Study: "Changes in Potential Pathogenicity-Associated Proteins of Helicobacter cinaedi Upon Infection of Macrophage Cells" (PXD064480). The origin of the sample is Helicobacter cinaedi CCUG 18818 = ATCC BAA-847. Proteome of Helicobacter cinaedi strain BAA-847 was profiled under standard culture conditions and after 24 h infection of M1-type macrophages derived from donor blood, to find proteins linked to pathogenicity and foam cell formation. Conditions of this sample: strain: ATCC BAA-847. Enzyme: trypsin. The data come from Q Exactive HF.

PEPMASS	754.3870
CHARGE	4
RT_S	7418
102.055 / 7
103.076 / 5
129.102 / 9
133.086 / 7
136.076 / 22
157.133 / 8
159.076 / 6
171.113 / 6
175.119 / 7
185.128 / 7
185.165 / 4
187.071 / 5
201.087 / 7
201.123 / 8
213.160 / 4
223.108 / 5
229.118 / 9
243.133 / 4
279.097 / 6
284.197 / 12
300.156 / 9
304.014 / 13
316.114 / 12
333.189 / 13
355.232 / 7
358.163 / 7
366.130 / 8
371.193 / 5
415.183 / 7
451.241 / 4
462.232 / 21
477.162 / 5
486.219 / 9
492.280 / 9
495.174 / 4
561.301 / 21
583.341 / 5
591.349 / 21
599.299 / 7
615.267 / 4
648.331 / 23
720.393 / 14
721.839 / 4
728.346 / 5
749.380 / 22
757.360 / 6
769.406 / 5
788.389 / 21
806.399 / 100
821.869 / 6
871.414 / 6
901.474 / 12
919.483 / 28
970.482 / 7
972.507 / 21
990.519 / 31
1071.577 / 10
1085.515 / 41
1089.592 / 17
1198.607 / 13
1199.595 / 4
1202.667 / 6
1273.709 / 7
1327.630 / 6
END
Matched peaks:
m/z 175.119: y1 +R
m/z 333.189: y3 +SA
m/z 462.232: y4 +E
m/z 561.301: y5 +V
m/z 648.331: y6 +S
m/z 749.380: y7 +T
m/z 806.399: y8 +G
m/z 919.483: y9 +L
m/z 990.519: y10 +A
m/z 1089.592: y11 +V
m/z 1202.667: y12 +I
m/z 1273.709: y13 +A
m/z 492.280: b4
m/z 591.349: b5 +V
m/z 720.393: b6 +E
m/z 970.482: b8 +SY
m/z 1085.515: b9 +D
m/z 1198.607: b10 +L
m/z 1327.630: b11 +E
m/z 721.839: b12++ +D
m/z 757.360: b13++ +A
m/z 821.869: b14++ +E
m/z 871.414: b15++ +V
m/z 223.108: y4-NH3++
m/z 788.389: y8-H2O
m/z 901.474: y9-H2O
m/z 451.241: y9-H2O++
m/z 972.507: y10-H2O
m/z 1071.577: y11-H2O
m/z 157.133: internal-AI-CO
m/z 159.076: internal-GT
m/z 171.113: internal-VA
m/z 185.128: internal-AI
m/z 185.165: internal-LV-CO
m/z 187.071: internal-DA
m/z 201.087: internal-AE
m/z 201.123: internal-SL
m/z 213.160: internal-LV
m/z 229.118: internal-VE
m/z 243.133: internal-LE
m/z 279.097: internal-YD
m/z 284.197: internal-VAI
m/z 300.156: internal-AEV
m/z 316.114: internal-EDA
m/z 355.232: internal-AIVA
m/z 358.163: internal-DLE
m/z 366.130: internal-SYD
m/z 371.193: internal-AEVA
m/z 415.183: internal-DAEV
m/z 495.174: internal-ESYD
m/z 102.055: imm(E)
m/z 136.076: imm(Y)
Proposed peptide: KYSLVESYDLEDAEVAIVALGTSVESAR (confidence 99%)
Modified residues: none | Mass error: +1.9 ppm | Matched intensity: 90% | Bond coverage: 22 of 27 | Observed mass: 3013.519 Da | Residues the ladder does not order: K1-L4, S7-Y8, S26-A27